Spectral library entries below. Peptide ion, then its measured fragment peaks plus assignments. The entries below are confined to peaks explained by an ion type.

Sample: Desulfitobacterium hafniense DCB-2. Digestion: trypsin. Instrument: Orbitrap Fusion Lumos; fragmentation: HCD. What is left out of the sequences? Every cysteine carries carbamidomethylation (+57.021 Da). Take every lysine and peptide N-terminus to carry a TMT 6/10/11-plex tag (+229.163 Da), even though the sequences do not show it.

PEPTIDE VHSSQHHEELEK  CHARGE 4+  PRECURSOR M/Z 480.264
102.055 9 imm E
110.072 100 imm H
230.171 31 tag ion
233.654 18 b(2) 2+
239.115 4 internal HE-CO
247.132 3 internal HH-CO
249.100 6 internal HE-H2O
259.094 3 internal EE
267.110 11 internal HE
268.165 4 b(3)-H2O 2+
275.127 6 internal HH
277.170 7 b(3) 2+
301.246 15 a(1)
311.681 4 b(4)-H2O 2+
329.241 34 b(1)
348.187 5 b(7) 3+
375.711 4 b(5)-H2O 2+
376.279 48 y(1)
378.143 7 internal HEE-H2O
391.201 8 b(8) 3+
396.154 5 internal HEE
434.216 6 b(9) 3+
438.306 4 a(2)
440.192 4 internal HSSQ
444.241 5 b(6)-H2O 2+
453.247 14 b(6) 2+
466.301 22 b(2)
487.312 14 y(2)-H2O
505.323 55 y(2)
507.281 5 y(6) 2+
521.777 10 b(7) 2+
553.334 6 b(3)
586.298 10 b(8) 2+
618.408 26 y(3)
622.357 5 b(4)-H2O
640.367 8 b(4)
650.821 10 b(9) 2+
729.441 8 y(4)-H2O
740.431 7 a(5)
747.451 20 y(4)
750.416 9 b(5)-H2O
768.427 30 b(5)
858.484 5 y(5)-H2O
876.495 15 y(5)
887.477 4 b(6)-H2O
905.487 17 b(6)
1013.554 6 y(6)
Est. probability: 99%